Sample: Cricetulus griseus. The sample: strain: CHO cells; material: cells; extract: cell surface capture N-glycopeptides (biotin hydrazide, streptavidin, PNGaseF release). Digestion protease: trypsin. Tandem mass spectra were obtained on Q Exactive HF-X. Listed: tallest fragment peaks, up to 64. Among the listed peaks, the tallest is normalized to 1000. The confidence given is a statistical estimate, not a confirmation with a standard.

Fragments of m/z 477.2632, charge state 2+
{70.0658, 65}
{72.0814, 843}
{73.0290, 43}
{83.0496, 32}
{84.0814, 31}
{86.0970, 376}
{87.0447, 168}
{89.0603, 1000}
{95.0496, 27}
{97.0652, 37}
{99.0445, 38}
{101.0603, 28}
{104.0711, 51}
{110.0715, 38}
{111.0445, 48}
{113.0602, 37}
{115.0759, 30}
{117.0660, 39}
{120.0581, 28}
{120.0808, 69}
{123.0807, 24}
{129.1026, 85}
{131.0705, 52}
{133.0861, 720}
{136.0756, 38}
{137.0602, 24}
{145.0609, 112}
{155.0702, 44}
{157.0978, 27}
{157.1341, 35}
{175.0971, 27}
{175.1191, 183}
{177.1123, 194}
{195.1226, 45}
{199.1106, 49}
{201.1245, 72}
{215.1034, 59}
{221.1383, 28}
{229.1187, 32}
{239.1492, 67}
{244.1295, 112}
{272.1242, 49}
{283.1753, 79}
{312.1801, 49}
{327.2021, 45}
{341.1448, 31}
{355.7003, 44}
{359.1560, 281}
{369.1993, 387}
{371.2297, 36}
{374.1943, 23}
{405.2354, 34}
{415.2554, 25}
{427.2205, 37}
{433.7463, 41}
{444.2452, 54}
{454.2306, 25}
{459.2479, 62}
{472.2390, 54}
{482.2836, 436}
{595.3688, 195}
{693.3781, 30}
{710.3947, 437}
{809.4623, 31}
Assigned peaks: 175.12 (y1), 312.18 (y2), 369.20 (y3), 482.28 (y4), 595.37 (y5), 710.39 (y6), 355.70 (y6++), 809.46 (y7), 405.24 (y7++), 433.75 (y8++), 145.06 (b2), 244.13 (b3), 359.16 (b4), 472.24 (b5), 341.14 (b4-H2O), 454.23 (b5-H2O), 117.07 (a2), 444.25 (a5), 129.10 (internal-GV-CO), 157.10 (internal-GV), 201.12 (internal-DI-CO), 215.10 (internal-VD), 229.12 (internal-DI), 272.12 (internal-GVD), 72.08 (Imm-V), 86.10 (Imm-L/I), 110.07 (Imm-H)
Sequence: SGVDIIGHR - 99%
Chemical formula: C40H68N14O13 | Theoretical neutral mass: 952.5090 Da | Cleavages seen: 8 of 8 | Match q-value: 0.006 | Specificity: one end was not made by the enzyme | Residues the ladder does not order: none